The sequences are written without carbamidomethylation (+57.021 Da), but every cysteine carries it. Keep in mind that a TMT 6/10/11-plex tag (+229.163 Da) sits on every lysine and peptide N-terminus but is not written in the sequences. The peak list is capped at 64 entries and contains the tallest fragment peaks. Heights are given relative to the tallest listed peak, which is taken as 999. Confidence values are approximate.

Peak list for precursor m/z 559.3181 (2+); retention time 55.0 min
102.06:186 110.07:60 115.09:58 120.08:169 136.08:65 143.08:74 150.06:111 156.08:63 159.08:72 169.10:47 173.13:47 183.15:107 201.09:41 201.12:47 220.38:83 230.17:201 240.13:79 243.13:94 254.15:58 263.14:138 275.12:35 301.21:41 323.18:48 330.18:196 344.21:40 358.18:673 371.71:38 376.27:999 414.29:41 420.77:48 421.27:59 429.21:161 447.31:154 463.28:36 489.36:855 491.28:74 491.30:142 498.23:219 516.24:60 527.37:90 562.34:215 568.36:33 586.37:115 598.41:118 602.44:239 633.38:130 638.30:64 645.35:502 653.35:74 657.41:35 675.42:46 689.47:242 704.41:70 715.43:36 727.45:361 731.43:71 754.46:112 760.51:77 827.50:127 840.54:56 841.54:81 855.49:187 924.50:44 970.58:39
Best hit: NFPGPILM (uncertain)
Measured neutral mass: 1116.622 Da
Fragment assignments: 120.08: F immonium; 150.06: y1; 230.17: intact tag; 263.14: y2; 344.21: b1; 463.28: a2; 491.28: b2; 645.35: b4; 827.50: a6; 855.49: b6

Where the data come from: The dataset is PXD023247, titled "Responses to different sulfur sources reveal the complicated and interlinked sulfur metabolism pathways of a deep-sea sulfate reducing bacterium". Sample origin: Oceanidesulfovibrio marinus. Recorded for this sample: run type: fraction series; strain: CS1; material: cells. The peptides come from proteins digested with trypsin. MS2 spectra: HCD, acquired on Q Exactive Plus.